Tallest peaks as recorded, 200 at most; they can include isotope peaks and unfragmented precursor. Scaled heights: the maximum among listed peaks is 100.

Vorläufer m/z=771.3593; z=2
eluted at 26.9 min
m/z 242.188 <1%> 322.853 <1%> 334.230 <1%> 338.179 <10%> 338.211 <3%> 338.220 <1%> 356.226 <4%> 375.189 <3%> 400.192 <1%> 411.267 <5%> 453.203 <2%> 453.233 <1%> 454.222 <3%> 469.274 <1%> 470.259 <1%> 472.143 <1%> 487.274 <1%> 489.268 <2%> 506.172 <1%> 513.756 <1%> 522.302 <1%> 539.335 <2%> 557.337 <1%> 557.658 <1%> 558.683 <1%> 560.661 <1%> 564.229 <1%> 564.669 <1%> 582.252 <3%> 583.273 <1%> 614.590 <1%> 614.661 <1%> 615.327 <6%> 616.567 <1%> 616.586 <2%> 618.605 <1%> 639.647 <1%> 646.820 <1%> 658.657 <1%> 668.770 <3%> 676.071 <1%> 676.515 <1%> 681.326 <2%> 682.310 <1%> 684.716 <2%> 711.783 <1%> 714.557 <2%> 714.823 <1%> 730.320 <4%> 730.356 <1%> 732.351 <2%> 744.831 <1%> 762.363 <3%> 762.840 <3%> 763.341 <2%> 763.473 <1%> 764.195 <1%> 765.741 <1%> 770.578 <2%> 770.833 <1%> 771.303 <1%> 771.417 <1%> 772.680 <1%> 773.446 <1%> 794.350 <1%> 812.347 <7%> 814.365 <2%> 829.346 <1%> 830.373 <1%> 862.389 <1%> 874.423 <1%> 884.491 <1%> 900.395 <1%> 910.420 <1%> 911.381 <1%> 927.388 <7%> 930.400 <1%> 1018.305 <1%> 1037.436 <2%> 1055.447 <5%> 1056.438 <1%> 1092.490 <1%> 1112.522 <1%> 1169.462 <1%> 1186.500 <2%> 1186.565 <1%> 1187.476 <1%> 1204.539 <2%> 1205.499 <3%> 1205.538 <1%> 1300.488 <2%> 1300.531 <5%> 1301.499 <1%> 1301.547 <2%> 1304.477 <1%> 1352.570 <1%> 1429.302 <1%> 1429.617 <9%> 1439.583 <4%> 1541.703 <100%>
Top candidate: LKNMQDMVEDYR
Confidence: 99%
Modified residues: none; Formula: C64H104N18O22S2; Monoisotopic mass: 1540.7014 Da; Bond coverage: 10 of 11; Precursor neutral mass: 1540.704 Da
Explained peaks: 338.18 is y2+ | 453.20 is y3+ | 582.25 is y4+ | 681.33 is y5+ | 812.35 is y6+ | 927.39 is y7+ | 1055.45 is y8+ | 1186.50 is y9+ | 1300.53 is y10+ | 714.82 is y11++ | 242.19 is b2+ | 356.23 is b3+ | 487.27 is b4+ | 615.33 is b5+ | 730.36 is b6+ | 1204.54 is b10+ | 794.35 is y6-H2O+ | 1037.44 is y8-H2O+ | 1169.46 is y9-NH3+ | 338.22 is b3-H2O+ | 762.36 is precursor-H2O++ | 762.84 is precursor-NH3++ | 1541.70 is precursor+ | 506.17 is int. MQDM | 763.34 is precursor-NH3++ iso1 | 1205.54 is b10+ iso1

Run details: The sample was obtained from Caulobacter vibrioides NA1000. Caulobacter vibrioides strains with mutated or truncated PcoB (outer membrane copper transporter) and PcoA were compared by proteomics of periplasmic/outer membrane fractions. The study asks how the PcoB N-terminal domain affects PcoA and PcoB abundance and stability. Sample conditions: strain: NA1000; medium: PYE. The enzyme used for digestion was trypsin. The mass spectrometer was timsTOF Pro.